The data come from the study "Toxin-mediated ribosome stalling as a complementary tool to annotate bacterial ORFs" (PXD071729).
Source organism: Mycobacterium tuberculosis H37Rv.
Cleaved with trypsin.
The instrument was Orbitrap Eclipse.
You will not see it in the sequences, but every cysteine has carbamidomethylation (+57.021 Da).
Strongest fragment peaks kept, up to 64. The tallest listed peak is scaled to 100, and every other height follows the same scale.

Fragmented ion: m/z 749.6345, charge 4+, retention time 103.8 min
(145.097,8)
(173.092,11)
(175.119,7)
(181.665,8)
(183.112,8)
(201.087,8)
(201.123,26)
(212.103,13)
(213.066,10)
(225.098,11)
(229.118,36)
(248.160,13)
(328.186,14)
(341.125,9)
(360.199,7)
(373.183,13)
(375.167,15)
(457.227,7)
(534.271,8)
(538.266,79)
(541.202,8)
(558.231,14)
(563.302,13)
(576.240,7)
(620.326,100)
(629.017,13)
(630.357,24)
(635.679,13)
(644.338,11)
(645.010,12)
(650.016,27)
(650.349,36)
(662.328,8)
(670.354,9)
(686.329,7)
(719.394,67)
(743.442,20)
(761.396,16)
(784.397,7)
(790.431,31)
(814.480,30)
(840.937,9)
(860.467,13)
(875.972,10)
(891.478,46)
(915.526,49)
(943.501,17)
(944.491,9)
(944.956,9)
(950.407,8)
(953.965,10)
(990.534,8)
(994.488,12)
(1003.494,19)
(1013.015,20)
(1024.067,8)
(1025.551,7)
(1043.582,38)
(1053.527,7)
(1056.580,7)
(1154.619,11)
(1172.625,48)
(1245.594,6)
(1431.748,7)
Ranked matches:
1) AEW[Trp->Kynurenin]GQPNYPVVPGHEIAGVVTAVGSEVTK (40%)
Measured neutral mass: 2994.509 Da
Fragment assignments: 620.326 = y6; 719.394 = y7; 891.478 = y9; 790.431 = y8; 1003.494 = b19++; 375.167 = int(PNY); 558.231 = b5-H2O; 248.160 = y2; 563.302 = y5; 994.488 = b19-H2O++; 173.092 = a2; 875.972 = y18++; 953.965 = b18++; 670.354 = int(PNYPVV); 944.956 = b18-H2O++; 534.271 = int(PGHEI); 990.534 = y10; 201.087 = b2; 950.407 = b8; 576.240 = b5; 360.199 = y7++; 1245.594 = b11